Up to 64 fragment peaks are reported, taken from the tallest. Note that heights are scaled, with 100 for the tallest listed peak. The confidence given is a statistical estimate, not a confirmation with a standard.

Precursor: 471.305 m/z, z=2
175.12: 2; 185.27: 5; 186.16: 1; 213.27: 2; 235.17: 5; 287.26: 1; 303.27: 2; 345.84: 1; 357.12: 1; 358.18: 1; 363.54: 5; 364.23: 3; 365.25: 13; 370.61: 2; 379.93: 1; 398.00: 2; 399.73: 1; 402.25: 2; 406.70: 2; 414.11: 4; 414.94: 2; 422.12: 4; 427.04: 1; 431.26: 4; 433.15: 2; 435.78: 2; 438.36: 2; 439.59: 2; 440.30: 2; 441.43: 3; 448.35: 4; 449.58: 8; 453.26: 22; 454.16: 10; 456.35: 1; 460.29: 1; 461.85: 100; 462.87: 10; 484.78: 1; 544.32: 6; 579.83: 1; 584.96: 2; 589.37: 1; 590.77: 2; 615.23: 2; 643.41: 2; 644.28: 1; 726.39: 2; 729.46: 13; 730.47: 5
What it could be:
  VIGQIKQR (very high, 99%)
Modifications: none
Molecular formula: C41H76N14O11
Monoisotopic mass: 940.5818 Da
Matched intensity: 55%
Backbone bonds with an ion: 4 of 7
Ions assigned: 175.12 = y1+ +R, 431.26 = y3+ +KQ, 544.32 = y4+ +I, 729.46 = y6+ +GQ, 365.25 = y6++, 213.27 = b2+ +VI, 185.27 = a2+, 461.85 = parent-H2O++, 730.47 = y6+ isotope

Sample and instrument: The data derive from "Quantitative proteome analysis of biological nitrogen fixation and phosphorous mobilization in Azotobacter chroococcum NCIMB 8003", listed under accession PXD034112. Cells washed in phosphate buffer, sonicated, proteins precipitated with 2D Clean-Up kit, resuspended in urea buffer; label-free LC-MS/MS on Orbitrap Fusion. Experimental condition: organism: Azotobacter chroococcum; strain: NCIMB 8003; material: cells. The peptides result from digestion with trypsin. Mass spectrometer Orbitrap Fusion, fragmentation CID. Expect fragment mass errors of up to 0.5 m/z.